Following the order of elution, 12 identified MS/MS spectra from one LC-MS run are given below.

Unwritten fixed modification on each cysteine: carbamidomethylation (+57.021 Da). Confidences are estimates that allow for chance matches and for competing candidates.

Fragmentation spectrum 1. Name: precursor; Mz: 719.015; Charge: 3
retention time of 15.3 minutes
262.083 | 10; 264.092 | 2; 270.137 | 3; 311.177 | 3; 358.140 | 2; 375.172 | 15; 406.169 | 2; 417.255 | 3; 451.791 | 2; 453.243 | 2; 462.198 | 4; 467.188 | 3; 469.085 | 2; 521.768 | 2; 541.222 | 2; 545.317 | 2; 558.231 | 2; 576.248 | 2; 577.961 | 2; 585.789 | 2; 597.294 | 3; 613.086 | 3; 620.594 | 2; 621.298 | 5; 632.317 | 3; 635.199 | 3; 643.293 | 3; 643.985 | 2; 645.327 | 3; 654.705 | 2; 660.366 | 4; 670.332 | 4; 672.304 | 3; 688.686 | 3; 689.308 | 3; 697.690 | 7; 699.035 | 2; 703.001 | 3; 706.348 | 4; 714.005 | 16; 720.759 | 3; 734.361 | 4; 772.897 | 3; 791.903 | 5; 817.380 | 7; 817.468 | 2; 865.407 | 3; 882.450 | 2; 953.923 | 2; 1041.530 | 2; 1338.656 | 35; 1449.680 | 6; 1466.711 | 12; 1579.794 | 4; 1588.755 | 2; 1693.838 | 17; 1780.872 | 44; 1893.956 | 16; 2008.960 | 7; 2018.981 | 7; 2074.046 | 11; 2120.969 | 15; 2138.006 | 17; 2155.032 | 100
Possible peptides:
1. M[+15.9949]NLSNLQPAEGSTHNQNKR, 99%
Monoisotopic mass: 2154.0236 Da | Intensity explained: 63% | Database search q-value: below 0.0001 | Protein match: Large ribosomal subunit protein uL15 (rplO, A5FN02) | Organism: Flavobacterium johnsoniae | Order not shown by the fragments: M1-N2, G11-N15, N17-R19
Annotated peaks: [(2155.03, "precursor"), (1780.87, "y16"), (1338.66, "y12"), (1693.84, "y15"), (1893.96, "y17"), (375.17, "b3"), (1466.71, "y13"), (262.08, "b2"), (817.38, "b7"), (1449.68, "y13-NH3"), (621.30, "y11++"), (1579.79, "y14"), (462.20, "b4"), (672.30, "b6-NH3"), (417.26, "y3"), (545.32, "y4"), (576.25, "b5"), (558.23, "b5-H2O"), (358.14, "b3-NH3"), (1041.53, "y9"), (585.79, "y10++"), (453.24, "int(NLQP)")]

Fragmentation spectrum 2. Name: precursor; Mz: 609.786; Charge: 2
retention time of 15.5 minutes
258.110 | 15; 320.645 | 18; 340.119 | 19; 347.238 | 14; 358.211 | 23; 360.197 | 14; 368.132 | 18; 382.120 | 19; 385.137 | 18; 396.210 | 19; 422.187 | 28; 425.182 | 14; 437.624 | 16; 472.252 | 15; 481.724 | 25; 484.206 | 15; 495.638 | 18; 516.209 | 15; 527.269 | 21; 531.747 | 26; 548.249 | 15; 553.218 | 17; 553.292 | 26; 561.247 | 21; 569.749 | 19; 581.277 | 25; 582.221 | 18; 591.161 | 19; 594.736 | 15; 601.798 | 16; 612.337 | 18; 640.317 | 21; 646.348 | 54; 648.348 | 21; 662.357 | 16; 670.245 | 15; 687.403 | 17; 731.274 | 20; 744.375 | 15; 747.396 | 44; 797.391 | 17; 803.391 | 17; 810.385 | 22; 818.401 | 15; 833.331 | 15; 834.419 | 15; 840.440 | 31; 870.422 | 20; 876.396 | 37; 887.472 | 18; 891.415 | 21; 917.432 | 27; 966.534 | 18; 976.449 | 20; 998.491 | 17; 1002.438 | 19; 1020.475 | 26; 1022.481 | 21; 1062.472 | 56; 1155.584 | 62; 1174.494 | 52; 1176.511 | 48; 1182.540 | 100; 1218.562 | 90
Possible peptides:
1. [-17.0265]-QDGTSTSLNNAK, 90%
Monoisotopic mass: 1217.5524 Da | Intensity explained: 14% | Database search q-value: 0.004 | Protein match: Outer membrane protein TolC (SAMN05444388_11041, A0A1M5SL23) | Organism: Flavobacterium johnsoniae | Order not shown by the fragments: Q1-T4, S7-K12
Annotated peaks: [(1218.56, "precursor"), (646.35, "y6"), (747.40, "y7"), (385.14, "b4"), (834.42, "y8")]

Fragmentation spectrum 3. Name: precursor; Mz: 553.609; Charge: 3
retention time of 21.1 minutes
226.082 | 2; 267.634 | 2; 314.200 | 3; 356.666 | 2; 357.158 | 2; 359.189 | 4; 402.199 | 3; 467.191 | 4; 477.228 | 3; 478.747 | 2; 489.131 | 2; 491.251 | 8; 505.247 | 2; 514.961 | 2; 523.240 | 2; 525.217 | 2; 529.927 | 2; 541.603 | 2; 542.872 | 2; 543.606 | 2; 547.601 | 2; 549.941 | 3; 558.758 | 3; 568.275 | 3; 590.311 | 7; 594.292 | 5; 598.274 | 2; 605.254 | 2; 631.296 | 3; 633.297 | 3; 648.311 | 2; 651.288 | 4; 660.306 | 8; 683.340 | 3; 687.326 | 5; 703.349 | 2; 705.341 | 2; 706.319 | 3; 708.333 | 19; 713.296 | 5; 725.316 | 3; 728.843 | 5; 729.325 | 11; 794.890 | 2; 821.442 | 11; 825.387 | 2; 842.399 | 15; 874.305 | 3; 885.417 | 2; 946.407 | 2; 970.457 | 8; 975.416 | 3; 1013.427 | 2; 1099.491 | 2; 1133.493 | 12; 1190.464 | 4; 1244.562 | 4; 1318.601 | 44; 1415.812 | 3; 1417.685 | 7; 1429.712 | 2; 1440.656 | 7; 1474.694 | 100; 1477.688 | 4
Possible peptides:
1. AIGVGQYQHDVDQTK, 99%
Monoisotopic mass: 1657.8060 Da | Intensity explained: 58% | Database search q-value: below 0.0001 | Protein match: S1 motif domain-containing protein (SAMN05444388_101924, A0A1M5HMM2) | Organism: Flavobacterium johnsoniae | Order not shown by the fragments: Q6-Y7, D12-K15
Annotated peaks: [(1474.69, "y13"), (1318.60, "y11"), (842.40, "y7"), (491.25, "y4"), (970.46, "y8"), (590.31, "y5"), (1417.69, "y12"), (728.84, "y13-H2O++"), (687.33, "y6-H2O"), (1244.56, "y10-NH3"), (359.19, "y3-NH3"), (467.19, "int(HDVD)"), (651.29, "y11-NH3++"), (631.30, "y10++"), (558.76, "y9-NH3++"), (633.30, "b12-H2O++"), (529.93, "y14+++"), (547.60, "precursor-H2O+++"), (705.34, "y6")]

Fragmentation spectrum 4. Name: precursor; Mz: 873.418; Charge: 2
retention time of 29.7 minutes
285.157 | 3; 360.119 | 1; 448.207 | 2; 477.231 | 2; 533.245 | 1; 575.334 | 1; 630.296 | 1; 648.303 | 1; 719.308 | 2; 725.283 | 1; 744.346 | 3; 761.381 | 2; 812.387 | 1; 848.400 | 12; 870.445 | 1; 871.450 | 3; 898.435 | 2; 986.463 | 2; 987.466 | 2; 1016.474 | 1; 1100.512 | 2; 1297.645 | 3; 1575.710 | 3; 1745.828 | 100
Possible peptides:
1. VANYAEIHPFENADR, 90%
Monoisotopic mass: 1744.8169 Da | Intensity explained: 83% | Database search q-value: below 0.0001 | Order not shown by the fragments: V1-A2, Y4-E6, P9-R15
Annotated peaks: [(1745.83, "precursor"), (848.40, "y7"), (1575.71, "y13"), (285.16, "b3"), (744.35, "b7-NH3"), (761.38, "b7"), (898.44, "b8"), (648.30, "b6"), (630.30, "b6-H2O"), (870.45, "a8")]

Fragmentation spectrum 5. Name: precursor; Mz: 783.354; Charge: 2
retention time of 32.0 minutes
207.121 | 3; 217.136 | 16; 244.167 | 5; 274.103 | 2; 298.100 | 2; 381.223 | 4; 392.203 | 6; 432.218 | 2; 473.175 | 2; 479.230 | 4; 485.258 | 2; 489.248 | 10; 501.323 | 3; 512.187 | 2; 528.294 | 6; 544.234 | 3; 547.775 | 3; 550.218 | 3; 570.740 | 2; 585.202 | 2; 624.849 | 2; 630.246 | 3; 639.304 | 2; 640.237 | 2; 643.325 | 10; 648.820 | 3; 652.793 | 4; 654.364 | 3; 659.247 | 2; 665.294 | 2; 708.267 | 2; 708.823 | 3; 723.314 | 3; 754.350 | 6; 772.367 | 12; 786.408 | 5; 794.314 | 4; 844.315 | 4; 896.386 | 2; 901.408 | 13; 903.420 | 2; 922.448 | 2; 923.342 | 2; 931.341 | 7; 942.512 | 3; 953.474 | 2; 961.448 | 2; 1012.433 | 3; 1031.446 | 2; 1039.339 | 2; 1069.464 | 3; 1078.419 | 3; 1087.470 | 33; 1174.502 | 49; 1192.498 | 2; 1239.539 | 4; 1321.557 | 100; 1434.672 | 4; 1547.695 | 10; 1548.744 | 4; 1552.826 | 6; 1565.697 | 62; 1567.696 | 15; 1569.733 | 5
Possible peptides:
1. MLFSGEEEDFHPK, 99%
Monoisotopic mass: 1564.6868 Da | Intensity explained: 70% | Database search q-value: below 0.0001 | Protein match: Tellurite resistance protein TerC (SAMN05444388_10590, A0A1M5NQ22) | Organism: Flavobacterium johnsoniae | Order not shown by the fragments: G5-E6, P12-K13
Annotated peaks: [(1321.56, "y11"), (1565.70, "precursor"), (1174.50, "y10"), (1087.47, "y9"), (217.14, "a2"), (901.41, "y7"), (772.37, "y6"), (643.33, "y5"), (392.20, "b3"), (754.35, "y6-H2O"), (528.29, "y4"), (244.17, "y2"), (381.22, "y3"), (479.23, "b4"), (1434.67, "y12"), (544.23, "y9++"), (1069.46, "y9-H2O"), (1012.43, "y8-H2O"), (708.82, "y12-H2O++"), (665.29, "b6"), (274.10, "int(SGE)")]

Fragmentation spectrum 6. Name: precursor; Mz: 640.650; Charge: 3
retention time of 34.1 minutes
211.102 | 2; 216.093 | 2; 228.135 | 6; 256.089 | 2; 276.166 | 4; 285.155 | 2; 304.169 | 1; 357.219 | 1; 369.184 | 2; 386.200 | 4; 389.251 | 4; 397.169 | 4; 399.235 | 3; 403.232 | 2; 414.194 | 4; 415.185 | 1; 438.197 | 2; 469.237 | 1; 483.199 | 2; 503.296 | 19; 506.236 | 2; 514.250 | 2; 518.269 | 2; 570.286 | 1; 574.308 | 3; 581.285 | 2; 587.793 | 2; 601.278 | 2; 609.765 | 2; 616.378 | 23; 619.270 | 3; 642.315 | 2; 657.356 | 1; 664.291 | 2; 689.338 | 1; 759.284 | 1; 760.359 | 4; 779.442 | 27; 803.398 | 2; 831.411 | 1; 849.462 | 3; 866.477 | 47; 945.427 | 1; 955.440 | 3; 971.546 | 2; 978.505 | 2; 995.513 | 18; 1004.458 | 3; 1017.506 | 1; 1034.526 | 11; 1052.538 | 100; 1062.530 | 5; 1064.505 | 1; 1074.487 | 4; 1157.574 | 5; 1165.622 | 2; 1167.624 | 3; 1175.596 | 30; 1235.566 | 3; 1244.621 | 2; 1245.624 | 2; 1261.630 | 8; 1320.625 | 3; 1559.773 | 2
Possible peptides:
1. TNVEGVFVAGDAADHVYR, 90%
Monoisotopic mass: 1918.9173 Da | Intensity explained: 5% | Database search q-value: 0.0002 | Protein match: Thioredoxin reductase (SAMN05444388_103181, A0A1M5KRI0) | Organism: Flavobacterium johnsoniae | Order not shown by the fragments: T1-V3, E4-V6, F7-V8, A9-D11, H15-R18
Annotated peaks: [(1074.49, "y10"), (760.36, "y6"), (574.31, "y4"), (1320.63, "y12"), (803.40, "y15++"), (831.41, "y7"), (689.34, "y5")]
Probable second peptide in the scan: NLGESYINLTR/2 at m/z 640.34, with b2 228.14, y2 276.17, b3 285.16, y3 389.25, b4 414.19, y4 503.30, y5 616.38, b6 664.29, y6 779.44, y8 995.51, y9 1052.54, y10 1165.62

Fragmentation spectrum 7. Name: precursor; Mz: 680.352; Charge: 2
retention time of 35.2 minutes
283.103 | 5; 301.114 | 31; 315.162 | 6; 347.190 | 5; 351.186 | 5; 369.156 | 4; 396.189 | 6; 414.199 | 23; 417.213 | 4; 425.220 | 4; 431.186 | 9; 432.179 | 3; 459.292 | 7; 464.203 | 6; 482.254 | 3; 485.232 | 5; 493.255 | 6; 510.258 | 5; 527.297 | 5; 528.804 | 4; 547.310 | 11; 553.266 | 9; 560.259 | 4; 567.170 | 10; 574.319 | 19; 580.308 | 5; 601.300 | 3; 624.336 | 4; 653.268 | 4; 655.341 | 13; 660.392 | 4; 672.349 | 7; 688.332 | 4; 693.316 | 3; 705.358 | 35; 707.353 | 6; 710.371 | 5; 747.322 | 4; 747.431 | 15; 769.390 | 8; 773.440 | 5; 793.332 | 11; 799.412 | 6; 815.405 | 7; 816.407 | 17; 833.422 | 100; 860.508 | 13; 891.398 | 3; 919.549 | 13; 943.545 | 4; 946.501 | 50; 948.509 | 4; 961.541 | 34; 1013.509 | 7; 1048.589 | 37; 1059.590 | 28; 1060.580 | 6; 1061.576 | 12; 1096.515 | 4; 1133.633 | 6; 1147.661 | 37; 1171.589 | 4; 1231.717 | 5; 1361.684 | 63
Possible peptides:
1. NGELIQMDNVVK, 99%
Monoisotopic mass: 1358.6864 Da | Intensity explained: 43% | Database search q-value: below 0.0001 | Protein match: Hydrophobic/amphiphilic exporter-1, HAE1 family/multidrug efflux pump (SAMN05444388_11042, A0A1M5SLD0) | Organism: Flavobacterium johnsoniae | Order not shown by the fragments: N1-E3, N9-K12
Annotated peaks: [(833.42, "y7"), (946.50, "y8"), (705.36, "y6"), (301.11, "b3"), (1059.59, "y9"), (414.20, "b4"), (574.32, "y5"), (655.34, "b6"), (459.29, "y4"), (815.41, "y7-H2O"), (396.19, "b4-H2O"), (510.26, "b5-NH3"), (283.10, "b3-H2O"), (417.21, "y7++"), (688.33, "y6-NH3"), (1096.52, "b10-H2O")]

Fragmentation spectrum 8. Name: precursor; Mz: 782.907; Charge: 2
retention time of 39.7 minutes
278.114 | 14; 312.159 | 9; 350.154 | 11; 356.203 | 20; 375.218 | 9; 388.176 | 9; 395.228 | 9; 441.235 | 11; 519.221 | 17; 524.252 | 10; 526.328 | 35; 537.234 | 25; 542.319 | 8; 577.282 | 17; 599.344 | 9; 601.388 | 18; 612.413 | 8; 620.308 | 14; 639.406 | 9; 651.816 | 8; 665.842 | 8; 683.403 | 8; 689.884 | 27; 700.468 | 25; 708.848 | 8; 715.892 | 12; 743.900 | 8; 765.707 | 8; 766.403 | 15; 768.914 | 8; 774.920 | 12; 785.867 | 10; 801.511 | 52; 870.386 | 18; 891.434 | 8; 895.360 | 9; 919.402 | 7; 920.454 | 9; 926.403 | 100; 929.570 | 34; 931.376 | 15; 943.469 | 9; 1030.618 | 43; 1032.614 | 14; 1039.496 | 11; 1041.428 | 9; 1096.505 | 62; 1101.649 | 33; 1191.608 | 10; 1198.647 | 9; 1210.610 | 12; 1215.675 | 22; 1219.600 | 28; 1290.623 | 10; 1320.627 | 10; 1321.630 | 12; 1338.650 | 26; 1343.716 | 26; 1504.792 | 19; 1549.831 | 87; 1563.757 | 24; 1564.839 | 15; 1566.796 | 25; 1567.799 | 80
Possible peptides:
1. IIEIGIGYESDVEK, 90%
Monoisotopic mass: 1563.8032 Da | Intensity explained: 24% | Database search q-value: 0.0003 | Order not shown by the fragments: E3-I4, G7-E9, S10-D11, V12-K14
Annotated peaks: [(926.40, "y8"), (1096.51, "y10"), (526.33, "b5"), (1338.65, "y12"), (577.28, "y5"), (1321.63, "y12-NH3"), (1039.50, "y9"), (1320.63, "y12-H2O"), (1191.61, "y11-H2O"), (639.41, "b6"), (375.22, "y3")]

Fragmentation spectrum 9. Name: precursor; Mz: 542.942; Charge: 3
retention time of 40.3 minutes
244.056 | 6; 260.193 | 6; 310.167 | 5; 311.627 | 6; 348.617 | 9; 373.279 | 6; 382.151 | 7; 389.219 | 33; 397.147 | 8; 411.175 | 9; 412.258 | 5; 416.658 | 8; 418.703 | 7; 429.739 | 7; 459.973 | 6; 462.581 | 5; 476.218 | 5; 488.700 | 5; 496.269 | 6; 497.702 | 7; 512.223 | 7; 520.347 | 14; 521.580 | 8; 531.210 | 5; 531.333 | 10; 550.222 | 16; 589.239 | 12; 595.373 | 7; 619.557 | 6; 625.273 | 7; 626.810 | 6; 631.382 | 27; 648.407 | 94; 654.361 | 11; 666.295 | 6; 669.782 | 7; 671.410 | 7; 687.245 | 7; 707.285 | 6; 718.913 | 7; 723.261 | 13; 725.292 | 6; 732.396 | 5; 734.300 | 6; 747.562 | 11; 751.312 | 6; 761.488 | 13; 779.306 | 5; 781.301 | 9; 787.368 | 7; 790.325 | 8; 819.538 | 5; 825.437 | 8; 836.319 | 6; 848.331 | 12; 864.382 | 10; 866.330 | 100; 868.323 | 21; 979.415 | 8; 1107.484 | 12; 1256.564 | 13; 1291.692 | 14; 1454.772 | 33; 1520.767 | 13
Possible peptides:
1. DGYRDDSGIQFLIK, 99%
Monoisotopic mass: 1625.8049 Da | Intensity explained: 52% | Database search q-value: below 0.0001 | Protein match: CMP deaminase (BKM63_04000, A0A1J7BXK4) | Organism: Flavobacterium johnsoniae | Order not shown by the fragments: D1-G2, R4-G8, I13-K14
Annotated peaks: [(866.33, "b8"), (648.41, "y5"), (1454.77, "y12"), (389.22, "int(IQF)"), (631.38, "y5-NH3"), (550.22, "int(YRDD)"), (520.35, "y4"), (1291.69, "y11"), (761.49, "y6"), (848.33, "b8-H2O"), (589.24, "b5-H2O"), (1107.48, "b10"), (979.42, "b9"), (260.19, "y2"), (373.28, "y3")]

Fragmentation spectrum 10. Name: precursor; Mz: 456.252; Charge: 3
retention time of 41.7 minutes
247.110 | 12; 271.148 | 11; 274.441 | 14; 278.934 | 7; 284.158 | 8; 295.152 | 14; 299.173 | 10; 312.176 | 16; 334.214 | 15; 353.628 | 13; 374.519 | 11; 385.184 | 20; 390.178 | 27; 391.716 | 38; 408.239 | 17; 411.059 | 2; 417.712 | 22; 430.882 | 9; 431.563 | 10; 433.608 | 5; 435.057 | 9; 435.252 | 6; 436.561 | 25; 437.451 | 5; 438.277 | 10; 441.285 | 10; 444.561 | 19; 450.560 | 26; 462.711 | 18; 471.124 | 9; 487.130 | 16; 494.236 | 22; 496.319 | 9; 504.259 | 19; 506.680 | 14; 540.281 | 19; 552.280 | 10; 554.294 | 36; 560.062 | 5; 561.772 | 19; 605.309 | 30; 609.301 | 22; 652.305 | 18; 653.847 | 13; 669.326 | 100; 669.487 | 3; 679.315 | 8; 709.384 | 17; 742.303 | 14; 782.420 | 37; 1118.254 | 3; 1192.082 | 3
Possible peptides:
1. NPILFIDEIHR, 99%
Monoisotopic mass: 1365.7405 Da | Intensity explained: 33% | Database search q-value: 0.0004 | Order not shown by the fragments: N1-L4, E8-I9, H10-R11
Annotated peaks: [(669.33, "y5"), (391.72, "y6++"), (782.42, "y6"), (554.29, "y4"), (652.31, "y5-NH3"), (408.24, "y3-NH3"), (312.18, "y2"), (295.15, "y2-NH3"), (438.28, "b4")]

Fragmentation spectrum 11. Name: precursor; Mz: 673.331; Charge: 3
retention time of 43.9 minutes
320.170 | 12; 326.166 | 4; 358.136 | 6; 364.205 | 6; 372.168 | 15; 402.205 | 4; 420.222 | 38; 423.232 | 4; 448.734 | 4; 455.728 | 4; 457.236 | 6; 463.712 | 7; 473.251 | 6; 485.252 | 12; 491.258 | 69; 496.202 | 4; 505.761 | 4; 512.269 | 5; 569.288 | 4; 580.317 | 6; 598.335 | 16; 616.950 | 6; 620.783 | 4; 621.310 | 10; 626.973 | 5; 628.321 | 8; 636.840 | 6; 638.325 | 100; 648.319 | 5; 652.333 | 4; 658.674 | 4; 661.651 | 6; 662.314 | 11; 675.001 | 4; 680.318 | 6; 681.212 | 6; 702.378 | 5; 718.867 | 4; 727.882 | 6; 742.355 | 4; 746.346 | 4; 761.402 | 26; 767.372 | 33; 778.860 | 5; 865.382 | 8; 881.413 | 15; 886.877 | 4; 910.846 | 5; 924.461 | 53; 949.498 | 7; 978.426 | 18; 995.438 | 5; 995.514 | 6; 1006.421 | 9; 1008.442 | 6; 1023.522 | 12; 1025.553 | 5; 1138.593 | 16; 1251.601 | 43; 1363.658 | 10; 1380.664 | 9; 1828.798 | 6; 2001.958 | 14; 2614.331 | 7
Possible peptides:
1. SFHLLYYVNNEFAGSTR, 99%
Monoisotopic mass: 2016.9694 Da | Intensity explained: 67% | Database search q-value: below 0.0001 | Order not shown by the fragments: S1-H3, G14-R17
Annotated peaks: [(638.33, "y6"), (491.26, "y5"), (924.46, "b7"), (1251.60, "b10"), (420.22, "y4"), (767.37, "y7"), (761.40, "b6"), (978.43, "y9-NH3"), (598.34, "b5"), (881.41, "y8"), (372.17, "b3"), (1023.52, "b8"), (485.25, "b4"), (621.31, "y6-NH3"), (1380.66, "b11"), (473.25, "y5-H2O"), (580.32, "b5-H2O"), (358.14, "int(NNE)"), (512.27, "b8++"), (995.44, "y9"), (569.29, "b9++"), (402.21, "y4-H2O"), (620.78, "y11-NH3++")]

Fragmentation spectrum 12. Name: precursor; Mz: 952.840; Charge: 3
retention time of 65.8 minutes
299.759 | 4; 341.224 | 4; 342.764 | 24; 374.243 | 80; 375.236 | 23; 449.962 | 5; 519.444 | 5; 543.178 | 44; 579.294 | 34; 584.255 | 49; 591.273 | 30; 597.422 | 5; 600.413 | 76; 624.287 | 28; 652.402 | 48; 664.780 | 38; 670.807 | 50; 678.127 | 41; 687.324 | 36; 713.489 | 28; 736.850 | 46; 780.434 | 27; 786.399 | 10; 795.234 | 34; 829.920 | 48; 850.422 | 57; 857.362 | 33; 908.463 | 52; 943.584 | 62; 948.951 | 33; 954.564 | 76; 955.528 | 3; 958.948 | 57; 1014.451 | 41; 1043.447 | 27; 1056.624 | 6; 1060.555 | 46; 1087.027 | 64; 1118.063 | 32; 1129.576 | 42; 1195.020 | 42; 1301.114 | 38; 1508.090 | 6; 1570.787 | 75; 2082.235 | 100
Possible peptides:
1. IEGVDHEFSTISGVVEDVTEIILNLK, 90%
Monoisotopic mass: 2855.4804 Da | Intensity explained: 25% | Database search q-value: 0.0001 | Protein match: DNA-directed RNA polymerase subunit alpha (rpoA, A0A1J7BX58) | Organism: Flavobacterium johnsoniae | Order not shown by the fragments: I1-S9, T10-V15, D17-V18, T19-E20, N24-K26
Annotated peaks: [(374.24, "y3"), (600.41, "y5"), (1570.79, "b15"), (943.58, "y8"), (850.42, "b16++"), (1014.45, "b9"), (713.49, "y6"), (341.22, "int(ILN)")]

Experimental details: This sample is of Flavobacterium johnsoniae origin. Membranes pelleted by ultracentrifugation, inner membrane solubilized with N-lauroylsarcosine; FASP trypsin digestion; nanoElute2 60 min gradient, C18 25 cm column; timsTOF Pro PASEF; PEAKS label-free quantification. Enzyme: trypsin. These spectra were measured on timsTOF Pro.